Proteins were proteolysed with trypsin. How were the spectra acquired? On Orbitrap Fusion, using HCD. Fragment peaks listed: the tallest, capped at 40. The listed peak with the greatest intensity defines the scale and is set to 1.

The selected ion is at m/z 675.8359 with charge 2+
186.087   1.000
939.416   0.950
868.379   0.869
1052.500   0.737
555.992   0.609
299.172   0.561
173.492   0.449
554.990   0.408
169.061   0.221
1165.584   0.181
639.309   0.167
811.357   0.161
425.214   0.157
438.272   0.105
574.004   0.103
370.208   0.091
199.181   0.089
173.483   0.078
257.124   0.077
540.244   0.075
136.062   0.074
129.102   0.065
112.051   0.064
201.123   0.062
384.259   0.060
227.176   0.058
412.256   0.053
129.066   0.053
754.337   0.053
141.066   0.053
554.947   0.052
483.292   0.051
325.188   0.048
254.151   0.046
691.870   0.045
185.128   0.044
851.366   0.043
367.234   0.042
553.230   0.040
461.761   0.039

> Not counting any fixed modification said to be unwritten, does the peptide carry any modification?
None.

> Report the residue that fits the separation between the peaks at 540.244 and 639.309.
The distance between the peaks is 99.065, which fits the residue mass of valine (V), 99.068.

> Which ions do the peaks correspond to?
y3 +YSR at 425.214, y4 +D at 540.244, y5 +V at 639.309, y6 +D at 754.337, y7 +G at 811.357, y8 +G at 868.379, y9 +A at 939.416, y10 +L at 1052.500, y11 +I at 1165.584, b2 +GQ at 186.087, b3 +I at 299.172, b4 +L at 412.256, b5 +A at 483.292, b2-NH3 at 169.061, a4 at 384.259, internal AG at 129.066, internal LA at 185.128, internal IL-CO at 199.181, internal IL at 227.176

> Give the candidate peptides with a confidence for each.
GQILAGGDVDYSR
Certainty: very strong

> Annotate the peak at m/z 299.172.
You are looking at b3 at m/z 299.172, which corresponds to the first 3 residues (GQI), charge 1+.

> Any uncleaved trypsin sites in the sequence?
No missed cleavages.

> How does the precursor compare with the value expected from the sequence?
Error in ppm: -0.2 (calculated m/z 675.8360).

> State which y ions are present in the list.
y3, y4, y5, y6, y7, y8, y9, y10 and y11.